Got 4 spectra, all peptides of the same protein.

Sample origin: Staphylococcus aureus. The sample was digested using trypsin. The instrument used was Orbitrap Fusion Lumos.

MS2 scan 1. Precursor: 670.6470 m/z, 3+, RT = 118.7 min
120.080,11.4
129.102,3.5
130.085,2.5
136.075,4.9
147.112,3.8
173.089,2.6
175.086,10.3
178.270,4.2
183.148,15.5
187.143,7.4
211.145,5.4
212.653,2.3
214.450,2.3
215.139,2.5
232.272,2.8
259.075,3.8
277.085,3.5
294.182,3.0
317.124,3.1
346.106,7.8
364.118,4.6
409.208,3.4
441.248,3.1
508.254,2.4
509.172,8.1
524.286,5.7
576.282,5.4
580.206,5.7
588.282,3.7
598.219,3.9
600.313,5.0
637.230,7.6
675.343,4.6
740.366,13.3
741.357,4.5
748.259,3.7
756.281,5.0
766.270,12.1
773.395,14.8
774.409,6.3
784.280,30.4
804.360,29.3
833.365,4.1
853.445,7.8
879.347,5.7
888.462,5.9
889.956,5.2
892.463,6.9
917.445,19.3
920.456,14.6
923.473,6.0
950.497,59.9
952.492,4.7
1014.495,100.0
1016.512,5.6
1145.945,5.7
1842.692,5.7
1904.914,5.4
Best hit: EM(ox)SYAGEIVPLSEM(ox)FFK (prob. 99%)
Assignments:
- y1, 147.112
- y2, 294.182
- y3, 441.248
- y4, 588.282
- y6, 804.360
- y7, 917.445
- y8, 1014.495
- b2, 277.085
- b3, 364.118
- b5, 598.219
- b7, 784.280
- y1-H2O, 129.102
- y1-NH3, 130.085
- y4-CH4SO, 524.286
- y6-CH4SO, 740.366
- y7-CH4SO, 853.445
- y8-CH4SO, 950.497
- b2-H2O, 259.075
- b3-H2O, 346.106
- b4-H2O, 509.172
- b5-H2O, 580.206
- b6-H2O, 637.230
- b7-H2O, 766.270
- b8-CH4SO, 833.365
- b8-H2O, 879.347
- internal PL-CO, 183.148
- internal PL, 211.145
- F immonium, 120.080
- Y immonium, 136.075

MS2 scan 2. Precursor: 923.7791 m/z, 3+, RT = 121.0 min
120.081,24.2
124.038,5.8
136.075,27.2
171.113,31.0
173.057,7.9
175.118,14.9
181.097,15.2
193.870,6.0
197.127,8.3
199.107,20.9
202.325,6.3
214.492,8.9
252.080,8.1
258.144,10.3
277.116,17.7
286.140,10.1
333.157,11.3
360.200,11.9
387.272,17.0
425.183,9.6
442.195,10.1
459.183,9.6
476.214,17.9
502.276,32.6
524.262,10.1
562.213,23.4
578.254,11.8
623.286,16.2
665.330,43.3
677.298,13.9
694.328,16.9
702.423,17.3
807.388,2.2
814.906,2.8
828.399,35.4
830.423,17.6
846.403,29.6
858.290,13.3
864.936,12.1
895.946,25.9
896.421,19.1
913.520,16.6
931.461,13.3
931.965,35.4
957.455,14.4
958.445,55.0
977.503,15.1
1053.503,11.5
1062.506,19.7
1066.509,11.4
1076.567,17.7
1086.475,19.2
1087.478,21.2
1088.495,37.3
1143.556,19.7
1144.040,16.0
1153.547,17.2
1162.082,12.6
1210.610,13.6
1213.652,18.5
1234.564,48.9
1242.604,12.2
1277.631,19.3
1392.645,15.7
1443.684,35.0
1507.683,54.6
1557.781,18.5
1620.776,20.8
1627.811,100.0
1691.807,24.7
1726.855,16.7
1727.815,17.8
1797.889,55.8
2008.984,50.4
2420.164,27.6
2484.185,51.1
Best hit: DGIPTYNFAVAIDDHYM(ox)QISDVIR (prob. 99%)
Assignments:
- y1, 175.118
- y3, 387.272
- y6, 702.423
- y8, 977.503
- y10, 1277.631
- y11, 1392.645
- y12, 1507.683
- y13, 1620.776
- y14, 1691.807
- y14++, 846.403
- y15++, 895.946
- y16++, 931.461
- y17, 2008.984
- y19++, 1143.556
- y21, 2484.185
- y21++, 1242.604
- b2, 173.057
- b3, 286.140
- y9-CH4SO, 1076.567
- y12-CH4SO, 1443.684
- y14-CH4SO, 1627.811
- y18-NH3++, 1053.503
- a3, 258.144
- internal NFA, 333.157
- internal YNF, 425.183
- internal PTYN, 476.214
- internal PTYNF, 623.286
- F immonium, 120.081
- Y immonium, 136.075

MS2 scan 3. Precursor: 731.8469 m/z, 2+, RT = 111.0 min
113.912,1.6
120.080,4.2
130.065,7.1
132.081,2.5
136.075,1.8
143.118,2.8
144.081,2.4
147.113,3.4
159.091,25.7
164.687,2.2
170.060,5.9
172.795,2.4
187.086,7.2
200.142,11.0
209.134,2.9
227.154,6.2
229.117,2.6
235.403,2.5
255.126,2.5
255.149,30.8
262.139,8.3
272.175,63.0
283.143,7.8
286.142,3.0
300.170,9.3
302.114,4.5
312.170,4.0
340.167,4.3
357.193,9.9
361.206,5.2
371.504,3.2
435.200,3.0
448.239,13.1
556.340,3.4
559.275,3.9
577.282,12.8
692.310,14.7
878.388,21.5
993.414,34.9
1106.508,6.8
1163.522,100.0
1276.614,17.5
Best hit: WLGLDWDESVDK (prob. 99%)
Assignments:
- y1, 147.113
- y2, 262.139
- y3, 361.206
- y4, 448.239
- y5, 577.282
- y6, 692.310
- y7, 878.388
- y8, 993.414
- y9, 1106.508
- y10, 1163.522
- y11, 1276.614
- b2, 300.170
- b3, 357.193
- y5-H2O, 559.275
- a2, 272.175
- internal LD, 229.117
- internal DW, 302.114
- W immonium, 159.091

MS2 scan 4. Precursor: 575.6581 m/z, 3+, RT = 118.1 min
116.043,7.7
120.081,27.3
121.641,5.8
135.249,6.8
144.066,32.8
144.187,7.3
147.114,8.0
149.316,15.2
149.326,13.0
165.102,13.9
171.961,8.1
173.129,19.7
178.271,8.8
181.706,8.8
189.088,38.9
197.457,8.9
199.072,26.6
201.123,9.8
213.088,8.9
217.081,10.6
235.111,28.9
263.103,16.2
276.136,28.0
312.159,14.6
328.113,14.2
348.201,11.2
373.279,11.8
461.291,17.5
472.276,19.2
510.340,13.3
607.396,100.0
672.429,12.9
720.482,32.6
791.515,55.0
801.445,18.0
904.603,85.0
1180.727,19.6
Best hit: DTETVFQLALPHLIK (prob. 99%)
Assignments:
- y1, 147.114
- y3, 373.279
- y4, 510.340
- y5, 607.396
- y6, 720.482
- y7, 791.515
- y8, 904.603
- b2, 217.081
- b2-H2O, 199.072
- b3-H2O, 328.113
- a2, 189.088
- internal TV-CO, 173.129
- internal TV, 201.123
- internal FQ, 276.136
- internal LPHL, 461.291
- F immonium, 120.081

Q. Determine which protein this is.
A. Glutamate--tRNA ligase (gltX, P67021).

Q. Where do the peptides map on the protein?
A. WLGLDWDESVDK (65-76), DGIPTYNFAVAIDDHYMQISDVIR (191-214), DTETVFQLALPHLIK (333-347), EMSYAGEIVPLSEMFFK (373-389).

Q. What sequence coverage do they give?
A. 68 of 484 residues; coverage 14%.